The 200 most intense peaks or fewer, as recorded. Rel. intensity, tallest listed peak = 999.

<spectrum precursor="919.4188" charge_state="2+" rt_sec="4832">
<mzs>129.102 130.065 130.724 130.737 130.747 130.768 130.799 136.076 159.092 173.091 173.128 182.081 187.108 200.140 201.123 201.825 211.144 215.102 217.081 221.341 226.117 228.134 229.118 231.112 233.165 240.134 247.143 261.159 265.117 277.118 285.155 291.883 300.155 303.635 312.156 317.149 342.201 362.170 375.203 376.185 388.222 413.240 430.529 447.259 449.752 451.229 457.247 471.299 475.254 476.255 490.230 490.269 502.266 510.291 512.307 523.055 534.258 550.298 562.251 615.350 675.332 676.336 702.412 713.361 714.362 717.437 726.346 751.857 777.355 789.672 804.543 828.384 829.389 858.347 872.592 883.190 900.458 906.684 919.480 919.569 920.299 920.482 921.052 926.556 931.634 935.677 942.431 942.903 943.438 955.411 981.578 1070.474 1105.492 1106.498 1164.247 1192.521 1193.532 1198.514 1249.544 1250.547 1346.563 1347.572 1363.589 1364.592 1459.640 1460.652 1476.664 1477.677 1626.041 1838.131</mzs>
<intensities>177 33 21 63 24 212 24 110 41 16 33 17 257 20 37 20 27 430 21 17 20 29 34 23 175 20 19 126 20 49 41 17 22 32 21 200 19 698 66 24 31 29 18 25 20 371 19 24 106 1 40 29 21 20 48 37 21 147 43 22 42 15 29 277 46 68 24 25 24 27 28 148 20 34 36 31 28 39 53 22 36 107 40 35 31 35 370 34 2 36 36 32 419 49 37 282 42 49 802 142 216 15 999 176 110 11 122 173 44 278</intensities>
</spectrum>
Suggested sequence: DVFLNGSYNDYVREF 90%
Modifications: none; Formula: C84H116N20O27; Calculated monoisotopic mass: 1836.8319 Da; Matched intensity: 70%; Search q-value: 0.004; Species: Homo sapiens; Observed mass: 1836.823 Da
Annotation:
Y immonium 136.076
a2 187.108
LN-CO internal 200.140
b2 215.102
LN internal 228.134
FL-CO internal 233.165
VF internal 247.143
FL internal 261.159
y2-H2O 277.118
LNG internal 285.155
b3 362.170
FLN internal 375.203
a4 447.259
y3 451.229
b4-H2O 457.247
b4 475.254
b4 isotope 476.255
y4 550.298
y5 713.361
y5 isotope 714.362
y6 828.384
y6 isotope 829.389
y7 942.431
y7 isotope 943.438
y8 1105.492
y8 isotope 1106.498
y9 1192.521
y9 isotope 1193.532
y10 1249.544
y10 isotope 1250.547
y11-NH3 1346.563
y11-NH3 isotope 1347.572
y11 1363.589
y11 isotope 1364.592
y12-NH3 1459.640
y12-NH3 isotope 1460.652
y12 1476.664
y12 isotope 1477.677

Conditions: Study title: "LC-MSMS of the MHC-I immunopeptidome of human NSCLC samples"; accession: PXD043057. Sample: Homo sapiens. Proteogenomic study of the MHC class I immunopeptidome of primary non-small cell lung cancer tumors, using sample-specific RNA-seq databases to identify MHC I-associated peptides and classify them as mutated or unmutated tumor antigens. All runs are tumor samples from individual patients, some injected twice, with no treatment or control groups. Recorded for this sample: material: lung tumor tissue; clinical group: non-small cell lung carcinoma; extract: MHC class I immunoprecipitation (W6/32), eluted peptides. Digestion protocol: none (no protease). Mass spectrometer: orbitrap.